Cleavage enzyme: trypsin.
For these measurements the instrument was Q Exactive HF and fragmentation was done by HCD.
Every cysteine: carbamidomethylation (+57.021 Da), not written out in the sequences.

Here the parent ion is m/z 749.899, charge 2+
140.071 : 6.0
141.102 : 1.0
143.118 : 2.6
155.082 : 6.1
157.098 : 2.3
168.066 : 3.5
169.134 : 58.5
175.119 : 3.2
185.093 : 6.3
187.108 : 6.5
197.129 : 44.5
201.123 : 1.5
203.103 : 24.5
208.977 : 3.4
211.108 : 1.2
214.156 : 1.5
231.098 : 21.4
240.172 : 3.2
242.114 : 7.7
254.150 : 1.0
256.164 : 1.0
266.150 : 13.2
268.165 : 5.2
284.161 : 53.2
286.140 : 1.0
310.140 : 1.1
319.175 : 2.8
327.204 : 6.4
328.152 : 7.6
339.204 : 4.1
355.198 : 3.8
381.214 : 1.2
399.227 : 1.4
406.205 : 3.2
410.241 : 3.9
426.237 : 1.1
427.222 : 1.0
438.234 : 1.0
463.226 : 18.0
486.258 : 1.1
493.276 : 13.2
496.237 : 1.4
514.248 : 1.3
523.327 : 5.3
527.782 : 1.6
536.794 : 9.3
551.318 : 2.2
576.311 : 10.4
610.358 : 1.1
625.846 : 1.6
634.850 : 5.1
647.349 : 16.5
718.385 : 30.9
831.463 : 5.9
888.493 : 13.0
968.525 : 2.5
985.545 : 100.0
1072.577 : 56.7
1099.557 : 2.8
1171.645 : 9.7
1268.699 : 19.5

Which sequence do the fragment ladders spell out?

The neutral mass of the precursor (m/z 749.899, 2+) is 1497.783 Da.

Reading the y ions from the C-terminus, with water plus a proton (19.018) as the start:
y1 175.119: +156.101 = R
y3 319.175: +144.056 = a gap that fits G + S (order open)
y4 406.205: +87.030 = S
y5 463.226: +57.021 = G
y6 576.311: +113.085 = L/I
y7 647.349: +71.038 = A
y8 718.385: +71.036 = A
y9 831.463: +113.078 = L/I
y10 888.493: +57.030 = G
y11 985.545: +97.052 = P
y12 1072.577: +87.032 = S
y13 1171.645: +99.068 = V
y14 1268.699: +97.054 = P
Step from the last y ion to MH+: 230.09 = a gap that fits E + T, or M + V (order open)

Stepping through the b ions from the N-terminus, beginning from a proton (1.007):
b2 231.098: +230.091 = a gap that fits E + T, or M + V (order open)
b3 328.152: +97.054 = P
b4 427.222: +99.070 = V
b5 514.248: +87.026 = S

Combined: [gap 230.091]PVSPGLAALGS[gap 144.056]R. These steps give only the mass of each gap. L stands for leucine or isoleucine, which have the same mass.

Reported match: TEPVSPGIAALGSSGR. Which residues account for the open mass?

230.091 = TE (calculated 230.090)
144.056 = SG (calculated 144.053)
Whole peptide: calculated 1497.779 Da, measured 1497.783.

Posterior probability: 0.99
Peak annotations: 155.082 internal PG | 157.098 internal SP-CO | 169.134 internal PV-CO | 175.119 y1 | 185.093 internal SP | 187.108 internal VS | 197.129 internal PV | 203.103 a2 | 231.098 b2 | 242.114 internal SPG | 256.164 internal IAA | 266.150 internal PVS-H2O | 268.165 internal PGI | 284.161 internal PVS | 310.140 b3-H2O | 319.175 y3 | 328.152 b3 | 339.204 internal PGIA | 355.198 internal SPGI | 381.214 internal PVSP | 399.227 a4 | 406.205 y4 | 410.241 internal PGIAA | 427.222 b4 | 438.234 internal PVSPG | 463.226 y5 | 486.258 a5 | 493.276 y11^2 | 496.237 b5-H2O | 514.248 b5 | 523.327 internal PGIAAL | 527.782 y12-H2O^2 | 536.794 y12^2 | 551.318 internal PVSPGI | 576.311 y6 | 625.846 y14-H2O^2 | 634.850 y14^2 | 647.349 y7 | 718.385 y8 | 831.463 y9 | 888.493 y10 | 968.525 y11-NH3 | 985.545 y11 | 1072.577 y12 | 1171.645 y13 | 1268.699 y14